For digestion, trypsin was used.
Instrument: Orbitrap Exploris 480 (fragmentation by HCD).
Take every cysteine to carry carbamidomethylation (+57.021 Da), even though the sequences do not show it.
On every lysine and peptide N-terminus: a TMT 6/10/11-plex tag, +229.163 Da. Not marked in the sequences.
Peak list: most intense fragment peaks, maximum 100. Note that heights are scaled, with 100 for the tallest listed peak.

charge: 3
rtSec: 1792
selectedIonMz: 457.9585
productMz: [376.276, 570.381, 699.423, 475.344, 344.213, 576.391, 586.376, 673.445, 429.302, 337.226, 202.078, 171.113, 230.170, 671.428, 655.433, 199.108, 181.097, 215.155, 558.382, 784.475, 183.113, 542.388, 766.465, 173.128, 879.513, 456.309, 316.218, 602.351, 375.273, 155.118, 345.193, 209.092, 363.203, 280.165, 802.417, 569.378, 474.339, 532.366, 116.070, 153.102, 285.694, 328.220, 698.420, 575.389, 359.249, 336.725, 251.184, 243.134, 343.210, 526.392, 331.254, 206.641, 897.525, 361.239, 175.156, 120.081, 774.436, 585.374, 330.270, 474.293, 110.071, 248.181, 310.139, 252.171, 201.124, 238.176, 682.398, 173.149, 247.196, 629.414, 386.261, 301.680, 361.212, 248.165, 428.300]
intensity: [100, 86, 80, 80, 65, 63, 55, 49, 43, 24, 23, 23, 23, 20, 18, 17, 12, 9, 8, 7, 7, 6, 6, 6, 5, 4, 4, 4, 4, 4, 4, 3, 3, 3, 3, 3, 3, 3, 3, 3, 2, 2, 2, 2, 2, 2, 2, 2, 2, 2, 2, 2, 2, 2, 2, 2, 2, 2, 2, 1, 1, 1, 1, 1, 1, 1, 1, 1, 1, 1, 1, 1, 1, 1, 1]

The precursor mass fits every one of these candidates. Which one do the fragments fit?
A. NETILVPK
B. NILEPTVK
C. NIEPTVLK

Result: B, NILEPTVK. Number of matched b and y ions: 2 for A, 10 for B and 2 for C.

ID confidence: 0.99
Ion assignments: 171.113 internal PT-CO; 173.128 internal TV-CO; 181.097 internal PT-H2O; 183.113 internal TV-H2O; 199.108 internal PT; 201.124 internal TV; 230.170 tag ion; 238.176 y2++; 243.134 internal LE; 316.218 a1; 328.220 y4-H2O++; 337.226 y4++; 344.213 b1; 359.249 y1-NH3; 376.276 y1; 429.302 a2; 475.344 y2; 542.388 a3; 558.382 y3-H2O; 570.381 b3; 576.391 y3; 655.433 y4-H2O; 671.428 a4; 673.445 y4; 682.398 b4-NH3; 699.423 b4; 784.475 y5-H2O; 879.513 b6-H2O; 897.525 b6